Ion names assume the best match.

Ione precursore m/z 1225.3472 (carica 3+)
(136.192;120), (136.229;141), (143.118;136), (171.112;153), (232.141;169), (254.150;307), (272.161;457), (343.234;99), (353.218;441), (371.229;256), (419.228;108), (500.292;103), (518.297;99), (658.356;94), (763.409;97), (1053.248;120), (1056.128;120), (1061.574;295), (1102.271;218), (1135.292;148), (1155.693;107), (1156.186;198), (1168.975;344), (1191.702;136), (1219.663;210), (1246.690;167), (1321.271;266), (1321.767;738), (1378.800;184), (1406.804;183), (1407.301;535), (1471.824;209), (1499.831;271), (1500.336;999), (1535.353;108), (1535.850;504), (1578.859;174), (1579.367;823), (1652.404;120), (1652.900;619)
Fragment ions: 232.141 -> y2 +GR, 763.409 -> y7, 1061.574 -> y10 +GQL, 1246.690 -> y12 +GK, 1155.693 -> y22^2, 1321.271 -> y25^2 +PYA, 1406.804 -> y27^2 +GN, 1499.831 -> y29^2 +GE, 1535.353 -> y30^2 +A, 1578.859 -> y31^2 +S, 1652.404 -> y32^2 +F, 171.112 -> b2 +AV, 272.161 -> b3 +T, 371.229 -> b4 +V, 518.297 -> b5 +F, 254.150 -> b3-H2O, 353.218 -> b4-H2O, 500.292 -> b5-H2O, 658.356 -> b7-H2O, 143.118 -> a2, 343.234 -> a4, 1219.663 -> precursor-NH3^3, 1156.186 -> y22^2 13C, 1321.767 -> y25^2 13C, 1407.301 -> y27^2 13C
Peptide candidates:
- AVTVFSAGEGNPYASIRIPALLSIGKGQLLAFAEGR, probability 90%
Calculated mass: 3672.9992 Da; Error: +5.6 ppm; Cleavages seen: 13 of 35; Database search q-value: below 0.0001

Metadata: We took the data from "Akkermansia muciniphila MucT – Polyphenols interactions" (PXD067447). Sample origin: Akkermansia muciniphila ATCC BAA-835. Cell pellets lysed by sonication in Tris buffer, proteins reduced, alkylated and trypsin digested; peptides analysed by nanoLC-MS/MS on an nLC1000 with an Orbitrap Exploris 480. The proteins had been digested by trypsin. Acquired on Orbitrap Exploris 480 with HCD.